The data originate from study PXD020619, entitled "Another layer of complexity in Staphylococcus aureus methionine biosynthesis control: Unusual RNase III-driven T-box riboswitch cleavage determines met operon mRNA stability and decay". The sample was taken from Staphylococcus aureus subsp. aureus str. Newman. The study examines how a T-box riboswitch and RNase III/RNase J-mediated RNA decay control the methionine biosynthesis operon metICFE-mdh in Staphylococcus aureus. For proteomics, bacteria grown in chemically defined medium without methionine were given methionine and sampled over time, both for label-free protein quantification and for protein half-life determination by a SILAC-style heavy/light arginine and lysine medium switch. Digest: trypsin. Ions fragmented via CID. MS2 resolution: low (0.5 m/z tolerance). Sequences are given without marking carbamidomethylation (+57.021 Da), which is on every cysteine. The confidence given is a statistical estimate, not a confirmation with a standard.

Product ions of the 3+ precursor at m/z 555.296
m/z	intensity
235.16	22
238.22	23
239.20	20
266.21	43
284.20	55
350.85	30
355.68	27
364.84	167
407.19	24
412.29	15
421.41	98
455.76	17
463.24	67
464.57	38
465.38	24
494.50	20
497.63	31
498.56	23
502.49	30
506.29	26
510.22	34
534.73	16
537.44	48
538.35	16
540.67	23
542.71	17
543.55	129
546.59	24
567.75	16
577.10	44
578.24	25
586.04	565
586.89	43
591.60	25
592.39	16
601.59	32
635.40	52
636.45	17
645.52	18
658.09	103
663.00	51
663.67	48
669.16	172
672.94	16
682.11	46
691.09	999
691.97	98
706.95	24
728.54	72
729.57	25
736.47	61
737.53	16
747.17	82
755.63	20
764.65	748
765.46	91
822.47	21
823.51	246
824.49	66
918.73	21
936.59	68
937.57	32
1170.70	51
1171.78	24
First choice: K(+8.01)FPIPHISTGDMFR(+10.01)
ID confidence: 0.99
Elemental formula: C64[13C]12H116N14[15N]6O19S
Monoisotopic mass: 1662.8671 Da
Cleavages seen: 9 of 13
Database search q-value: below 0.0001
Stretches of unproven order: P3-I4, G10-D11, M12-R14
Interpreted peaks: 266.21 = b2-H2O+; 284.20 = b2+; 364.84 = b6++; 421.41 = b7++; 494.50 = b4+; 537.44 = y9++; 586.04 = y10++; 591.60 = b5+; 601.59 = b11++; 635.40 = y5+; 636.45 = y5+ 13C; 658.09 = b12-H2O++; 691.09 = y12++; 728.54 = b6+; 729.57 = b6+ 13C; 736.47 = y6+; 737.53 = y6+ 13C; 764.65 = y13++; 823.51 = y7+; 824.49 = y7+ 13C; 936.59 = y8+; 937.57 = y8+ 13C; 1170.70 = y10+; 1171.78 = y10+ 13C